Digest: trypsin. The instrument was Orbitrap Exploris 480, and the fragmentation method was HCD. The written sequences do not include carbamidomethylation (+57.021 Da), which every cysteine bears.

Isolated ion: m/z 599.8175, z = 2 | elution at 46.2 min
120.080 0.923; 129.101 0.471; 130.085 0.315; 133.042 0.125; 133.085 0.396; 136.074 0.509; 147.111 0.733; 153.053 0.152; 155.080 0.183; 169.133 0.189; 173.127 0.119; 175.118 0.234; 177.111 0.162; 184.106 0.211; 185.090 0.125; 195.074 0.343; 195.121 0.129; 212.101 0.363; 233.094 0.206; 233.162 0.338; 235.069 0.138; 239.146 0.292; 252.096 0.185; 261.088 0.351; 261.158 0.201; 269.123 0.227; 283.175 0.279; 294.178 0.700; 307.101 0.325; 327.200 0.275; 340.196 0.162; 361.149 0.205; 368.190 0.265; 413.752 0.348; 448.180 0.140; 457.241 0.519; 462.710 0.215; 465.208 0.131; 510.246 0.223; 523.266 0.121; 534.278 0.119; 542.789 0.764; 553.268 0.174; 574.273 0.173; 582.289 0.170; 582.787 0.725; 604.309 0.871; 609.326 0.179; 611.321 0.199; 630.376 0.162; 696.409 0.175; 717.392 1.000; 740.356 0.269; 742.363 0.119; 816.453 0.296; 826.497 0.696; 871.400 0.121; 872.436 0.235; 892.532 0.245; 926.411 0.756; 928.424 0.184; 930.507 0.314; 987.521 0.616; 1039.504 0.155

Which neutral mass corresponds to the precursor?
The neutral mass is 1197.620 Da, from (m/z − 1.00728) × 2.

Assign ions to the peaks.
120.080 Imm-F | 129.101 y1-18 | 130.085 y1-17 | 136.074 Imm-Y | 147.111 y1 | 155.080 int(PG) | 184.106 a2 | 195.074 b2-17 | 212.101 b2 | 233.162 int(LF-28) | 252.096 b3-17 | 261.158 int(LF) | 269.123 b3 | 294.178 y2 | 327.200 int(NVL) | 368.190 int(PGNV) | 457.241 y3 | 465.208 b5-17 | 534.278 y9-17^2 | 542.789 y9^2 | 604.309 y4 | 717.392 y5 | 816.453 y6 | 930.507 y7 | 987.521 y8

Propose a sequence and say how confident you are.
NPGNVLFYFK - 0.99

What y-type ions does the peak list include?
y1, y2, y3, y4, y5, y6, y7, y8 and y9.